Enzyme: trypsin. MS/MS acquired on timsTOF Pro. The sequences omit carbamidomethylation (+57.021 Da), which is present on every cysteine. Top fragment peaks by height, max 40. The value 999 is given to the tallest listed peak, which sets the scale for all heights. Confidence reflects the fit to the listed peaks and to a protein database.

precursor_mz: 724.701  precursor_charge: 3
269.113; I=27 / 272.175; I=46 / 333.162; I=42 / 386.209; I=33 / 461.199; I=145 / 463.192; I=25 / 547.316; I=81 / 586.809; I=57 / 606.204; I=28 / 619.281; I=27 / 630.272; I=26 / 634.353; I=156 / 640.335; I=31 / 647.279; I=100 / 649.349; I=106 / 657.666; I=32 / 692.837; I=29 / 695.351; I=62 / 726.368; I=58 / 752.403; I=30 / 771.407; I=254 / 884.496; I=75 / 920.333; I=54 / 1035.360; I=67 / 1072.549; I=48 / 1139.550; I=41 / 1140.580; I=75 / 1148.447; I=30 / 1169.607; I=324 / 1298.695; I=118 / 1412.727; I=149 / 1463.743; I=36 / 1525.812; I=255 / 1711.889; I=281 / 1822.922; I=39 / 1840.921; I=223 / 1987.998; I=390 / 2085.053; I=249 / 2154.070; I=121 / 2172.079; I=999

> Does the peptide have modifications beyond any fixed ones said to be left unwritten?
No.

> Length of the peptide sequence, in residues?
19 amino acid residues.

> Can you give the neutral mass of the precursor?
2171.081 Da, obtained as 3 × (m/z − 1.00728).

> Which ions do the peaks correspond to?
2172.079 → precursor
1987.998 → y(17)
1169.607 → y(11)
1711.889 → y(15)
1525.812 → y(14)
771.407 → y(7)
2085.053 → y(18)
1840.921 → y(16)
634.353 → y(6)
1412.727 → y(13)
461.199 → b(4)
649.349 → y(12)++
647.279 → b(5)
547.316 → y(5)
884.496 → y(8)
1072.549 → y(10)
1139.550 → b(10)-H2O
1822.922 → y(16)-H2O
386.209 → y(7)++
692.837 → b(12)-NH3++
619.281 → a(5)
463.192 → internal FEW

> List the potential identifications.
SPFEWIDKPGMIHSTTAVR
P(correct): 99%

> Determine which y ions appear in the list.
y5, y6, y7, y8, y10, y11, y12, y13, y14, y15, y16, y17 and y18.

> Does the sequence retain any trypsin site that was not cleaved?
Missed cleavages: none.

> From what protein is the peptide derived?
folate gamma-glutamyl hydrolase (zgc:171566, A0A8C9XKR7, Sander lucioperca), residues 209 to 227.

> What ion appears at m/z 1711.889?
It is y(15) at m/z 1711.889: the last 15 residues (WIDKPGMIHSTTAVR), charge 1+.